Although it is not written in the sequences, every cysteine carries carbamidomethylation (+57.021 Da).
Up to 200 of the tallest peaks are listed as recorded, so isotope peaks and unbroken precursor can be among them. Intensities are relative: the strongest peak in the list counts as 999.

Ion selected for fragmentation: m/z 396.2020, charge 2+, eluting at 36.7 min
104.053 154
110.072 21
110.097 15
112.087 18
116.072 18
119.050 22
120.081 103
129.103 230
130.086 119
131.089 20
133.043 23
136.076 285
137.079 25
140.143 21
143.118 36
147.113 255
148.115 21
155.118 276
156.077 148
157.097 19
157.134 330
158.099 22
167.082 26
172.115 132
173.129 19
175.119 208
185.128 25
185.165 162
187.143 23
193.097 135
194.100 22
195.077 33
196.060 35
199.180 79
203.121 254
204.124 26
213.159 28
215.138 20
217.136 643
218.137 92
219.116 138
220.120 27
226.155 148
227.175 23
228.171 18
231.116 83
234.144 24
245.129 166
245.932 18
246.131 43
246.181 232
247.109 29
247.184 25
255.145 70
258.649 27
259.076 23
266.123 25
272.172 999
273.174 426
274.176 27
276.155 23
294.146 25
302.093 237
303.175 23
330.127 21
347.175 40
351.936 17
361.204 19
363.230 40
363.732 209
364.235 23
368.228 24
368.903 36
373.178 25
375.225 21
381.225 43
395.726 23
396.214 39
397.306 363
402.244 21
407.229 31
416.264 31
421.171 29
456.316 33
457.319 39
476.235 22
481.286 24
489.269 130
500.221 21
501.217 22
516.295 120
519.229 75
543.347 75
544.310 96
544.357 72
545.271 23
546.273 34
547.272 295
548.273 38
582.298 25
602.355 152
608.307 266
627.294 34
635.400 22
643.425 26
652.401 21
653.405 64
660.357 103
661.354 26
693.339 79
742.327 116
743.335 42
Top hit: MIADDVK
Estimated confidence: confident, 99%
Next best: nothing close
Modifications: none | Chemical formula: C33H58N8O12S | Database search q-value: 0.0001 | Neutral mass: 790.389 Da | Order not fixed by the main ion series: none
Fragment ions: 147.113 -> y1, 246.181 -> y2, 476.235 -> y4, 547.272 -> y5, 660.357 -> y6, 245.129 -> b2, 129.103 -> y1-18, 130.086 -> y1-17, 228.171 -> y2-18, 217.136 -> a2, 330.127 -> internal-DDV, 104.053 -> immonium M, 131.089 -> y1-17 13C, 148.115 -> y1 13C, 218.137 -> a2 13C, 246.131 -> b2 13C, 247.184 -> y2 13C, 548.273 -> y5 13C

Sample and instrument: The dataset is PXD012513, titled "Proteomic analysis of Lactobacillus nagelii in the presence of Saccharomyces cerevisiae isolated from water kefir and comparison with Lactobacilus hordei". Sample conditions: organism: Liquorilactobacillus hordei; strain: TMW 1.1822; material: whole culture cells; treatment: none (single culture); time: 10 hour; medium: water kefir medium. Digestion of the proteins employed trypsin. How were the spectra acquired? On Q Exactive HF, using HCD.